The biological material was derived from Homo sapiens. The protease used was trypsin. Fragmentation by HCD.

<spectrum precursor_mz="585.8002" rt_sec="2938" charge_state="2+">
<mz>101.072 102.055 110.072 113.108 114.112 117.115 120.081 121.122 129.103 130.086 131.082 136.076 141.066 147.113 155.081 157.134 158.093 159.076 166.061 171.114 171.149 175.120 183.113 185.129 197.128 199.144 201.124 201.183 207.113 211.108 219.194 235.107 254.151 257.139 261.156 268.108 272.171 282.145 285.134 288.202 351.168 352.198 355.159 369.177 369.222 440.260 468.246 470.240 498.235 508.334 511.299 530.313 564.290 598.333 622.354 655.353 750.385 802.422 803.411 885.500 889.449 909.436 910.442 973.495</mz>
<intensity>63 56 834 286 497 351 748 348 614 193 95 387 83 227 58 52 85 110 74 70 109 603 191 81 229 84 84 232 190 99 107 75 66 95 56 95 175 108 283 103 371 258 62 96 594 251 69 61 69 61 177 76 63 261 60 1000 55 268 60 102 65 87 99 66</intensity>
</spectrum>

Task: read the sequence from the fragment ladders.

Precursor record: m/z 585.8002 | charge 2+ | neutral mass 1169.586 Da.

The y series is read from the C-terminus and starts from water plus a proton (19.018):
y1 175.120: +156.102 = R
y2 272.171: +97.051 = P
y3 369.222: +97.051 = P
y4 440.260: +71.038 = A
y5 511.299: +71.039 = A
y6 598.333: +87.034 = S
y7 655.353: +57.020 = G
y8 802.422: +147.069 = F
y9 889.449: +87.027 = S
Step from the final y ion to the whole peptide (MH+): 281.14 = a gap, left open

Start at 1.007 (a proton) and follow the b series from the N-terminus:
b? 211.108: +210.101 = a gap, left open
b? 282.145: +71.037 = A
b? 369.177: +87.032 = S

So far the sequence reads <210.101>ASFGSAAPPR, with masses in place of the unread parts.

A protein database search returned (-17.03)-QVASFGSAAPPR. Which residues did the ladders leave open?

210.101: (-17.03)-QV, 210.100 by calculation
The peptide's calculated mass is 1169.583 Da.

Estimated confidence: secure, 99%
Ion assignments: 175.120 y1 +R, 272.171 y2 +P, 369.222 y3 +P, 440.260 y4 +A, 511.299 y5 +A, 598.333 y6 +S, 655.353 y7 +G, 802.422 y8 +F, 889.449 y9 +S, 211.108 b2 +(-17.03)-QV, 282.145 b3 +A, 369.177 b4 +S, 158.093 y1-17, 352.198 y3-17, 351.168 b4-18, 498.235 b5-18, 183.113 a2, 254.151 a3, 131.082 internal AS-28, 141.066 internal AS-18, 159.076 internal AS, 171.114 internal VA, 207.113 internal SF-28, 235.107 internal SF, 101.072 Imm-Q, 120.081 Imm-F